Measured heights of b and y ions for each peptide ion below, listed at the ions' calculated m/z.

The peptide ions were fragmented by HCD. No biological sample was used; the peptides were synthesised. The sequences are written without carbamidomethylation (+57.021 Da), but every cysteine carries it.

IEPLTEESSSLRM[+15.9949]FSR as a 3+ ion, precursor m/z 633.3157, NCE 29
• 175.12; 2% y1
• 243.13; 20% b2
• 340.19; 1% b3
• 543.77; 5% y9^2
• 608.29; 7% y10^2
• 672.81; 13% y11^2
• 723.34; 64% y12^2
• 779.88; 22% y13^2
• 818.90; 1% b14^2
• 828.41; 100% y14^2
• 892.93; 4% y15^2

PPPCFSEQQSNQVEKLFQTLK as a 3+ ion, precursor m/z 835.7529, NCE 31
• 147.11; 89% y1
• 195.11; 44% b2
• 260.20; 39% y2
• 361.24; 44% y3
• 439.28; 12% y7^2
• 452.20; 12% b4
• 489.30; 36% y4
• 503.80; 9% y8^2
• 553.33; 16% y9^2
• 599.26; 35% b5
• 617.36; 16% y10^2
• 636.37; 62% y5
• 674.39; 15% y11^2
• 686.30; 25% b6
• 717.90; 23% y12^2
• 749.46; 56% y6
• 815.34; 46% b7
• 877.55; 38% y7
• 935.44; 22% b16^2
• 943.40; 40% b8
• 954.00; 21% y16^2
• 1006.59; 98% y8
• 1027.53; 21% y17^2
• 1071.46; 29% b9
• 1105.66; 45% y9
• 1156.07; 100% y19^2
• 1158.49; 27% b10
• 1204.60; 39% y20^2
• 1233.72; 21% y10
• 1347.76; 14% y11
• 1400.59; 16% b12
• 1434.80; 24% y12
• 1628.70; 14% b14

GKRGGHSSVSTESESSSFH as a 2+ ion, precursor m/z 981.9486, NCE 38
• 156.08; 100% y1
• 186.12; 1% b2
• 303.15; 16% y2
• 342.22; 3% b3
• 390.18; 7% y3
• 433.73; 3% b9^2
• 456.27; 2% b5
• 477.21; 5% y4
• 564.24; 5% y5
• 592.29; 3% b12^2
• 593.33; 3% b6
• 635.81; 3% b13^2
• 693.28; 1% y6
• 700.33; 4% b14^2
• 767.39; 3% b8
• 780.32; 3% y7
• 866.46; 6% b9
• 953.49; 2% b10
• 1054.54; 2% b11
• 1097.44; 2% y10
• 1183.58; 5% b12
• 1399.66; 4% b14

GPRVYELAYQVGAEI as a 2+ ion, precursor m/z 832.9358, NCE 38
• 132.10; 7% y1
• 155.08; 3% b2
• 261.14; 5% y2
• 311.18; 12% b3
• 389.20; 2% y4
• 408.22; 5% b7^2
• 410.25; 3% b4
• 443.74; 9% b8^2
• 488.27; 4% y5
• 525.27; 6% b9^2
• 573.31; 6% b5
• 589.30; 3% b10^2
• 702.36; 39% b6
• 815.44; 30% b7
• 886.48; 100% b8
• 1049.54; 40% b9
• 1177.60; 46% b10
• 1276.67; 5% b11
• 1333.69; 7% b12
• 1404.73; 2% b13

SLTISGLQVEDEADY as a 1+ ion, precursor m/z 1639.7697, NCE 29
• 182.08; 4% y1
• 201.12; 13% b2
• 302.17; 54% b3
• 368.15; 5% y3
• 415.26; 27% b4
• 502.29; 25% b5
• 559.31; 63% b6
• 612.21; 5% y5
• 672.39; 70% b7
• 741.26; 22% y6
• 800.45; 95% b8
• 899.52; 100% b9
• 968.38; 42% y8
• 1028.56; 21% b10
• 1081.47; 6% y9
• 1138.49; 11% y10
• 1143.59; 24% b11
• 1225.52; 26% y11
• 1272.63; 25% b12
• 1343.67; 13% b13
• 1439.65; 6% y13
• 1458.70; 15% b14

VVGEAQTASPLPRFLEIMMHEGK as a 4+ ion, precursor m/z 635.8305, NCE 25
• 147.11; 7% y1
• 199.14; 77% b2
• 256.17; 12% b3
• 595.64; 13% y15^3
• 601.28; 8% y5
• 619.32; 9% y16^3
• 653.01; 11% y17^3
• 685.35; 9% b7
• 695.69; 9% y18^3
• 719.37; 38% y19^3
• 732.32; 6% y6
• 744.38; 13% y12^2
• 762.39; 6% y20^3
• 781.39; 100% y21^3
• 814.42; 12% y22^3
• 849.45; 68% y14^2
• 892.96; 81% y15^2
• 928.48; 41% y16^2
• 979.01; 51% y17^2
• 1043.03; 12% y18^2
• 1078.55; 14% y19^2

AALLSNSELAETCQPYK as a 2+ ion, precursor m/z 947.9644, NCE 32
• 143.08; 13% b2
• 147.11; 9% y1
• 256.17; 100% b3
• 310.18; 10% y2
• 369.25; 11% b4
• 407.23; 66% y3
• 456.28; 6% b5
• 535.29; 9% y4
• 570.32; 2% b6
• 657.36; 4% b7
• 695.32; 18% y5
• 786.40; 3% b8
• 796.37; 39% y6
• 899.48; 2% b9
• 925.41; 36% y7
• 996.45; 56% y8
• 1109.53; 37% y9
• 1238.57; 21% y10
• 1325.60; 25% y11
• 1439.65; 21% y12
• 1526.68; 41% y13
• 1639.76; 6% y14

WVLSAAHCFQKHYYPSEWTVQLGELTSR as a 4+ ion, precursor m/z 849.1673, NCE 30
• 175.12; 14% y1
• 262.15; 6% y2
• 286.15; 16% b2
• 363.20; 6% y3
• 476.28; 13% y4
• 605.33; 9% y5
• 645.35; 4% y11^2
• 662.35; 100% y6
• 753.38; 4% y13^2
• 775.43; 46% y7
• 801.91; 4% y14^2
• 896.42; 11% b14^2
• 903.49; 45% y8
• 973.46; 4% b24^3
• 1002.56; 11% y9
• 1052.99; 13% b17^2
• 1072.50; 6% b9
• 1146.03; 6% b18^2
• 1196.55; 5% b19^2
• 1246.09; 6% b20^2

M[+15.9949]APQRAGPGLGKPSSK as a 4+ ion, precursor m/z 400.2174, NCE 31
• 147.11; 15% y1
• 209.62; 29% y4^2
• 219.08; 10% b2
• 234.14; 21% y2
• 273.67; 1% y5^2
• 290.84; 3% y9^3
• 302.18; 4% y6^2
• 321.18; 22% y3
• 358.72; 4% y7^2
• 364.68; 1% b7^2
• 385.56; 1% y12^3
• 387.23; 1% y8^2
• 394.21; 1% b12^3
• 418.23; 100% y4
• 428.25; 5% y13^3
• 435.76; 8% y9^2
• 441.72; 1% b9^2
• 460.60; 57% y14^3
• 464.27; 3% y10^2
• 484.28; 3% y15^3
• 546.32; 4% y5
• 577.84; 7% y12^2
• 603.35; 27% y6
• 641.86; 14% y13^2
• 690.39; 3% y14^2
• 716.43; 4% y7
• 728.35; 1% b7
• 773.45; 8% y8
• 870.50; 1% y9
• 882.43; 2% b9

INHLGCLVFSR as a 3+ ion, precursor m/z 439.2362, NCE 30
• 175.12; 27% y1
• 254.65; 4% y4^2
• 262.15; 12% y2
• 348.17; 4% b6^2
• 365.19; 16% b3
• 391.20; 13% y6^2
• 409.22; 100% y3
• 478.28; 4% b4
• 508.29; 64% y4
• 535.30; 5% b5
• 621.37; 15% y5
• 695.33; 31% b6
• 781.40; 4% y6
• 808.41; 18% b7

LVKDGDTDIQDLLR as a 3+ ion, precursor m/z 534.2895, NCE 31
• 175.12; 18% y1
• 213.16; 17% b2
• 288.20; 12% y2
• 322.69; 7% y5^2
• 379.23; 4% y6^2
• 401.29; 24% y3
• 422.71; 15% b8^2
• 456.28; 6% b4
• 516.31; 75% y4
• 628.33; 16% b6
• 644.37; 100% y5
• 694.85; 19% y12^2
• 729.38; 5% b7
• 744.39; 9% y13^2
• 757.46; 15% y6
• 844.40; 82% b8
• 872.48; 5% y7
• 957.49; 4% b9

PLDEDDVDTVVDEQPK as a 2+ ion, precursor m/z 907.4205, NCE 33
• 147.11; 18% y1
• 211.14; 36% b2
• 244.17; 100% y2
• 326.17; 65% b3
• 372.22; 15% y3
• 455.21; 23% b4
• 501.27; 39% y4
• 570.24; 32% b5
• 616.29; 28% y5
• 685.27; 36% b6
• 715.36; 25% y6
• 784.34; 10% b7
• 814.43; 16% y7
• 899.36; 10% b8
• 915.48; 19% y8
• 1000.41; 5% b9
• 1030.51; 30% y9
• 1099.48; 5% b10
• 1129.57; 13% y10
• 1244.60; 11% y11
• 1359.63; 12% y12
• 1603.70; 14% y14

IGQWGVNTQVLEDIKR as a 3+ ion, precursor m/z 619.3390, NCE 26
• 171.11; 6% b2
• 175.12; 3% y1
• 208.65; 1% y3^2
• 266.17; 1% y4^2
• 299.17; 27% b3
• 303.21; 1% y2
• 330.69; 1% y5^2
• 387.23; 4% y6^2
• 416.30; 2% y3
• 436.76; 2% y7^2
• 485.25; 9% b4
• 500.79; 2% y8^2
• 531.32; 4% y4
• 542.27; 3% b5
• 551.32; 4% y9^2
• 608.34; 25% y10^2
• 641.34; 3% b6
• 657.87; 12% y11^2
• 660.37; 9% y5
• 686.38; 90% y12^2
• 755.38; 1% b7
• 773.45; 14% y6
• 779.42; 100% y13^2
• 843.45; 9% y14^2
• 871.96; 72% y15^2
• 984.49; 2% b9
• 1000.58; 3% y8
• 1083.56; 2% b10
• 1101.63; 3% y9
• 1215.67; 4% y10
• 1314.74; 1% y11
• 1371.76; 1% y12

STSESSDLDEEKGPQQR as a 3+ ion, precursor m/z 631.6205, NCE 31
• 175.12; 29% y1
• 189.09; 86% b2
• 276.12; 8% b3
• 303.18; 8% y2
• 357.21; 8% y6^2
• 421.73; 9% y7^2
• 486.25; 8% y8^2
• 528.29; 31% y4
• 585.31; 100% y5
• 600.30; 34% y10^2
• 657.82; 19% y11^2
• 701.33; 38% y12^2
• 713.41; 29% y6
• 744.85; 86% y13^2
• 809.37; 17% y14^2
• 842.45; 16% y7
• 852.89; 67% y15^2
• 971.49; 11% y8
• 1086.52; 19% y9